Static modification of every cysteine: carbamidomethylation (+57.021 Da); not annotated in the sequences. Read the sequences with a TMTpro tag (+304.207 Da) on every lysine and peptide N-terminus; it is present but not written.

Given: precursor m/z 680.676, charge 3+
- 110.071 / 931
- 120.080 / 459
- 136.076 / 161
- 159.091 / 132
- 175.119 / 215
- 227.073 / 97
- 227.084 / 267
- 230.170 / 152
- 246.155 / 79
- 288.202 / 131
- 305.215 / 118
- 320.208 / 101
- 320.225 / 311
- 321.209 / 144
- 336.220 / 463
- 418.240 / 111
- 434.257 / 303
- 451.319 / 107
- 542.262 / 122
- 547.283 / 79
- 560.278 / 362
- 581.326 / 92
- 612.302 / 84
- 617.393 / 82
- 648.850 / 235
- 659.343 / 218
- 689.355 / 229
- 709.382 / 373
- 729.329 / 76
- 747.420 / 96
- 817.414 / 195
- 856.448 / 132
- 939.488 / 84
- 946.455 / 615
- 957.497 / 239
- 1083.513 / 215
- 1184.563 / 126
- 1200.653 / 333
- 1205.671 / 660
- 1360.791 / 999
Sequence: EFQFTHEQAAESVGR
Chance of being right: 0.99
Modifications: only the fixed ones
Theoretical neutral mass: 2039.0033 Da
Explained intensity: 48%
Backbone bonds with an ion: 11 of 14
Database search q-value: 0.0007
Observed mass: 2039.006 Da
Peak annotations: 110.071: H immonium; 120.080: F immonium; 175.119: y1; 305.215: intact tag; 418.240: y4; 434.257: b1; 542.262: y10 2+; 547.283: y5; 581.326: b2; 612.302: b7 2+; 689.355: y7; 709.382: b3; 817.414: y8; 856.448: b4; 939.488: b5-H2O; 946.455: y9; 957.497: b5; 1083.513: y10; 1184.563: y11

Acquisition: Protease for the digest: trypsin. The measurements were made on Orbitrap Exploris 480. These are deconvoluted peaks, so an ion of higher charge, the precursor included, can appear at its 1+ m/z.